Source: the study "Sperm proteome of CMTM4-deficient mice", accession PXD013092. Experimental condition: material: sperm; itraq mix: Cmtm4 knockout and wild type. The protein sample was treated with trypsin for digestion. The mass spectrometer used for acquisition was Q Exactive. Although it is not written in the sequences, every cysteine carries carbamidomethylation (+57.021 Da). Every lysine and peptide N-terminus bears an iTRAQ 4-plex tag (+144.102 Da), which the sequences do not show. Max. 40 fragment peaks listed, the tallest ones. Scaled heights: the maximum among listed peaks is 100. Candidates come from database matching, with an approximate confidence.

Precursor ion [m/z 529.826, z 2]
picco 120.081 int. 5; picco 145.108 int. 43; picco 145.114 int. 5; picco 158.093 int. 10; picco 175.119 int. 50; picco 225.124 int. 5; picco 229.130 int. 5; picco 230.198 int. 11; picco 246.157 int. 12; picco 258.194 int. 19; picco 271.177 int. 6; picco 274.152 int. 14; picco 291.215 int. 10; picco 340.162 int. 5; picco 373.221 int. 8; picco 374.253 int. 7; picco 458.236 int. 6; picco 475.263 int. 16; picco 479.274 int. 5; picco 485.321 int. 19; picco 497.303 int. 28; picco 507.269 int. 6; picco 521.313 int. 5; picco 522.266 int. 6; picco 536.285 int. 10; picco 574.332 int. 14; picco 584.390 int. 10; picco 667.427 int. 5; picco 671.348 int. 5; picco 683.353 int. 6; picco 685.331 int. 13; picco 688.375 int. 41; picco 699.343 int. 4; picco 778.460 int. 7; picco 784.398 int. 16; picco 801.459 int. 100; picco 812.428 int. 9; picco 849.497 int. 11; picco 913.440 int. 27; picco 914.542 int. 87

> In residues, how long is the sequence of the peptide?
A total of 8 residues.

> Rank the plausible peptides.
ILNVTQAR
Conf.: high, 99%

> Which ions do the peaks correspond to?
145.108 cleaved tag, 158.093 y1-NH3+, 175.119 y1+, 229.130 y2-NH3+, 230.198 a1+, 246.157 y2+, 258.194 b1+, 458.236 y4-NH3+, 475.263 y4+, 485.321 b3+, 521.313 precursor-NH3++, 574.332 y5+, 584.390 b4+, 667.427 b5-H2O+, 671.348 y6-NH3+, 688.375 y6+, 801.459 y7+

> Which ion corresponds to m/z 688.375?
Identity of m/z 688.375: y6+ - the last 6 residues (NVTQAR), charge 1+.

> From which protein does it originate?
Transmembrane protein 126A (Tmem126a, Q9D8Y1), residues 58 to 65.

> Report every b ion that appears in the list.
b1, b3 and b4.